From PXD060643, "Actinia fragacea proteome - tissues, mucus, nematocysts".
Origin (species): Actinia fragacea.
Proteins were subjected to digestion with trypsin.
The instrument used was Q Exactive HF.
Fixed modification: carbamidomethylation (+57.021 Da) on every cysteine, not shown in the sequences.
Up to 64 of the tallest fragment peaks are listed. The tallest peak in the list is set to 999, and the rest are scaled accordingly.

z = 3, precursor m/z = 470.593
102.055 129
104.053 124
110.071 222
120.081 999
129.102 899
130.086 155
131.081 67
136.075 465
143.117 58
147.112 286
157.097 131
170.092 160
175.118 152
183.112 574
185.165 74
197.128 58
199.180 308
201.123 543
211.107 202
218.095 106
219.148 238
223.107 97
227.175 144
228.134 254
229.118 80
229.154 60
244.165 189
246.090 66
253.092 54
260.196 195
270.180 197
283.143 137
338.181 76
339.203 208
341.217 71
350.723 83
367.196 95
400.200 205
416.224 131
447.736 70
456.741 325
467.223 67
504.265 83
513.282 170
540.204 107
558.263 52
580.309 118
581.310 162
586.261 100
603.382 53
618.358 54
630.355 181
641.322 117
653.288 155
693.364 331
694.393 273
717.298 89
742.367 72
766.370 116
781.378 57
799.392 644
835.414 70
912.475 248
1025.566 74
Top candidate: EVGVLLGTHDELK (prob. 99%)
Modifications: none
Chemical formula: C62H104N16O21
Calculated monoisotopic mass: 1408.7562 Da
Precursor neutral mass: 1408.757 Da
Order taken from the database: E1-V2, G3-V4, D10-E11
Marked peaks: 147.11 (y1); 260.20 (y2); 504.27 (y4); 641.32 (y5); 742.37 (y6); 799.39 (y7); 400.20 (y7(2+)); 912.48 (y8); 456.74 (y8(2+)); 1025.57 (y9); 513.28 (y9(2+)); 229.12 (b2); 129.10 (y1-H2O); 130.09 (y1-NH3); 781.38 (y7-H2O); 447.74 (y8-H2O(2+)); 211.11 (b2-H2O); 367.20 (b4-H2O); 102.06 (a1); 201.12 (a2); 270.18 (int(GVL)); 110.07 (Imm-H)